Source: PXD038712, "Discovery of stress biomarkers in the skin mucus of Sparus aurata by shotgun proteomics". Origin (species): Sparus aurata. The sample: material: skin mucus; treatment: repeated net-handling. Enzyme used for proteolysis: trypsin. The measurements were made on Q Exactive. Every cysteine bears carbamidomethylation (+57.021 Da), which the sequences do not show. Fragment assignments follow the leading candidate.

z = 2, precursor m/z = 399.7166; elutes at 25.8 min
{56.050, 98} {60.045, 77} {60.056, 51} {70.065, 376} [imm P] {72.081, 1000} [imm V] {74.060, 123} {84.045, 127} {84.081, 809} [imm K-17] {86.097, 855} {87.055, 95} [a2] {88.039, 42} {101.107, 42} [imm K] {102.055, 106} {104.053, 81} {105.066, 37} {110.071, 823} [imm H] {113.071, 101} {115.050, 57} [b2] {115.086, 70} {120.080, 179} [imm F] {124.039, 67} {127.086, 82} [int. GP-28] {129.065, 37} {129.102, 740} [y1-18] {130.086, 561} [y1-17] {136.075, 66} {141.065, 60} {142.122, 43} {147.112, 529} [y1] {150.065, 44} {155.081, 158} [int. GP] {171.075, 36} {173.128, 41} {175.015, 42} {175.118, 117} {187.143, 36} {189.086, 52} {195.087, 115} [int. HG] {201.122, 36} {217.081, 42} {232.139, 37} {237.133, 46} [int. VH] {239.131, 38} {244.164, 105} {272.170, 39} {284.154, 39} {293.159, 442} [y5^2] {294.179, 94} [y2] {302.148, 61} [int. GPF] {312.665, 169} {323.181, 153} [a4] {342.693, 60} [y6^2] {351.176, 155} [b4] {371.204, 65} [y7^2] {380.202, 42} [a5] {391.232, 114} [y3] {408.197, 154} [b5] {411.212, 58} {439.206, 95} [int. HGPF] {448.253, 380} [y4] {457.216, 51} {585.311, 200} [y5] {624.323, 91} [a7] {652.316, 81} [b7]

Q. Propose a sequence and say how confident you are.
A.
#1 GGVHGPFK (prob. 0.99)

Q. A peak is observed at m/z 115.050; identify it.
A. The signal at m/z 115.050 corresponds to b2, namely the first 2 residues (GG), charge 1+.

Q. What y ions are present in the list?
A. y1, y2, y3, y4, y5, y6 and y7.

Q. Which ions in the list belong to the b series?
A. b2, b4, b5 and b7.